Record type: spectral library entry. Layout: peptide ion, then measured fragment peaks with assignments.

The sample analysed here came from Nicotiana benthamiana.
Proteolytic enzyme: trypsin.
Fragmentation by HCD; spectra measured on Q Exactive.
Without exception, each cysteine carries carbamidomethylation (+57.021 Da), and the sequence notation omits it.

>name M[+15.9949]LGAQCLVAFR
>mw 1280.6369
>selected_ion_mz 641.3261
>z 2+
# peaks
> 157.133 5
> 169.133 25
> 171.112 5 (internal-LG)
> 173.128 7
> 175.119 17 (y1)
> 178.053 5
> 181.097 3
> 183.113 3
> 183.149 4
> 185.092 4
> 185.128 5
> 185.164 7 (internal-LV-CO)
> 187.071 3
> 187.144 3
> 197.129 6 (b2-CH4SO)
> 199.180 4
> 201.124 8
> 210.025 3
> 211.144 2
> 212.102 3
> 213.087 4
> 213.160 4 (internal-LV)
> 215.066 4
> 215.139 7
> 226.118 4
> 227.103 3
> 228.134 3
> 229.118 5
> 230.114 3
> 233.131 60 (a2)
> 242.150 3 (internal-LGA)
> 243.080 3
> 244.093 5
> 244.165 5
> 254.150 6 (b3-CH4SO)
> 258.109 5
> 260.197 5
> 261.126 31 (b2)
> 274.186 3
> 284.197 3 (internal-LVA)
> 286.103 6
> 297.156 3
> 301.152 3
> 301.185 3
> 318.148 13 (b3)
> 322.187 9 (y2)
> 325.187 5 (b4-CH4SO)
> 355.161 4
> 361.244 12
> 369.213 4
> 389.185 3 (b4)
> 393.224 24 (y3)
> 397.211 4
> 415.145 3
> 438.230 3
> 452.226 3
> 460.311 5
> 492.294 15 (y4)
> 493.290 4
> 498.808 11
> 502.323 5
> 564.289 3
> 572.800 13
> 589.283 5
> 601.307 4
> 601.394 5
> 605.380 8 (y5)
> 607.383 6
> 622.330 4
> 624.339 7
> 633.356 10
> 658.234 5
> 714.471 3
> 723.369 2
> 736.425 2
> 737.422 4
> 752.372 3
> 765.405 31 (y6)
> 767.406 4
> 769.408 4
> 785.511 3
> 828.492 4
> 833.428 4
> 850.464 11
> 861.435 3
> 866.439 2
> 876.437 8 (y7-NH3)
> 878.432 3
> 893.465 28 (y7)
> 898.533 3
> 920.556 3
> 964.504 19 (y8)
> 977.465 11
> 979.510 6
> 1004.493 3 (y9-NH3)
> 1021.523 100 (y9)
> 1049.588 3
> 1134.604 11 (y10)
> 1144.589 9
> 1146.629 5
Est. probability: 0.99

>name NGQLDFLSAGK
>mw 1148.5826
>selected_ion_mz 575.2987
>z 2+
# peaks
> 155.081 24
> 155.117 11
> 157.133 18
> 167.081 13
> 171.076 16
> 171.112 18
> 172.071 33 (b2)
> 173.128 10
> 175.118 67
> 183.112 17
> 183.149 13
> 185.091 13
> 185.128 13
> 185.164 81
> 186.087 12
> 186.123 18 (y2-H2O)
> 187.144 33
> 188.102 23
> 197.128 24
> 198.087 16 (internal-SAG-H2O)
> 200.102 30
> 201.123 29
> 204.134 24 (y2)
> 207.112 12
> 213.085 12
> 213.159 47
> 215.138 24
> 216.097 44 (internal-SAG)
> 219.115 14
> 226.118 23
> 229.118 22
> 240.133 16
> 242.149 17
> 245.128 10
> 248.159 12
> 258.144 17 (y3-NH3)
> 260.197 14
> 261.156 43
> 263.138 79
> 265.092 14
> 266.076 21
> 274.120 11
> 275.170 27 (y3)
> 276.163 12
> 283.103 40 (b3-NH3)
> 284.196 11
> 287.115 12
> 288.202 59
> 299.170 11 (internal-GQL)
> 300.128 37 (b3)
> 313.185 32
> 315.110 45
> 327.129 14
> 342.202 11
> 345.141 11
> 362.202 59 (y4)
> 374.238 13
> 376.183 11 (internal-LDF)
> 390.205 14
> 402.206 15
> 428.192 13
> 445.276 22
> 461.244 42
> 475.284 23 (y5)
> 480.760 13 (y9-H2O++)
> 516.247 12
> 531.276 11
> 544.344 37
> 557.296 13
> 558.302 28
> 566.299 22 (precursor-H2O++)
> 590.347 13
> 616.380 15
> 622.356 39 (y6)
> 657.428 22
> 660.331 12
> 694.348 27
> 697.356 15
> 721.397 63
> 737.381 82 (y7)
> 804.494 22
> 807.437 44
> 812.492 16
> 834.477 30
> 846.454 10
> 850.466 93 (y8)
> 918.485 16
> 921.462 16
> 933.529 24
> 934.512 25
> 935.502 11
> 936.478 100
> 938.493 18
> 961.498 15 (y9-NH3)
> 966.474 12
> 994.508 26
> 1035.545 33 (y10)
> 1036.507 37
> 1045.537 29
> 1051.522 39
Est. probability: 0.99